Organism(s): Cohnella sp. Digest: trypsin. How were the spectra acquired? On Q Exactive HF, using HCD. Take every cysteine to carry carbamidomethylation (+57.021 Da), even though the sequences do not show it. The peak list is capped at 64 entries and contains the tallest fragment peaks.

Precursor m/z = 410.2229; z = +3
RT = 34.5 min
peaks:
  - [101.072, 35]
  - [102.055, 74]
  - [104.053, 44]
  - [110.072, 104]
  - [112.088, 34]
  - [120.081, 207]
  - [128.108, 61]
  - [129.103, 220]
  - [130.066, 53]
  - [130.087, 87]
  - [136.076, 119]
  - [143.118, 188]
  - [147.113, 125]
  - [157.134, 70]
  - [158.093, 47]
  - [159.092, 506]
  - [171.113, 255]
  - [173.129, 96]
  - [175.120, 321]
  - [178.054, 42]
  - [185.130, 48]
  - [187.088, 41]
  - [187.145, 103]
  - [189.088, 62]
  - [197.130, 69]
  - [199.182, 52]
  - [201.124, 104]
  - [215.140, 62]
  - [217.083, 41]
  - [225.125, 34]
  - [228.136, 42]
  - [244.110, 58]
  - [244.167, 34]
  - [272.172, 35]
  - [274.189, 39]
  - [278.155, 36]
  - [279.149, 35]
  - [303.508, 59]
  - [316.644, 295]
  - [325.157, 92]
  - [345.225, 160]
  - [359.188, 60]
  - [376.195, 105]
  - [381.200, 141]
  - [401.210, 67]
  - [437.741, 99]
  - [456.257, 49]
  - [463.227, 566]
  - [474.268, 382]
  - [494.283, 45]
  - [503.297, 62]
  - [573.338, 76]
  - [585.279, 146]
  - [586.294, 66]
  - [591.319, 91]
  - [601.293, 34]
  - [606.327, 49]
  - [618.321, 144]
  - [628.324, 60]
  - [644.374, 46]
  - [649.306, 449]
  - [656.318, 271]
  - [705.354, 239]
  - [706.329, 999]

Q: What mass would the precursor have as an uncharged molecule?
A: Evaluating 3 × (m/z − 1.00728) gives 1227.647 Da.

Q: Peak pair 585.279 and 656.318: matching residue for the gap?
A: The difference is 71.039, which corresponds to alanine (A), residue mass 71.037.

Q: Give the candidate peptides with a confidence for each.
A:
  MRAPEAVEAVR, probability 99%

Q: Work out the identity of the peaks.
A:
175.12 → y(1)
274.19 → y(2)
345.23 → y(3)
474.27 → y(4)
573.34 → y(5)
644.37 → y(6)
359.19 → b(3)
585.28 → b(5)
656.32 → b(6)
158.09 → y(1)-NH3
456.26 → y(4)-H2O
628.32 → a(6)
102.06 → imm. E
104.05 → imm. M
112.09 → imm. R-NH3

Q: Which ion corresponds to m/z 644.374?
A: For m/z 644.374, the assignment is y(6): the last 6 residues (AVEAVR), charge 1+.

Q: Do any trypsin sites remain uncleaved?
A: The number of missed sites is 1: after R2.

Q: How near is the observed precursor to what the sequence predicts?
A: Theory gives m/z 410.2204; the error is then +6.1 ppm.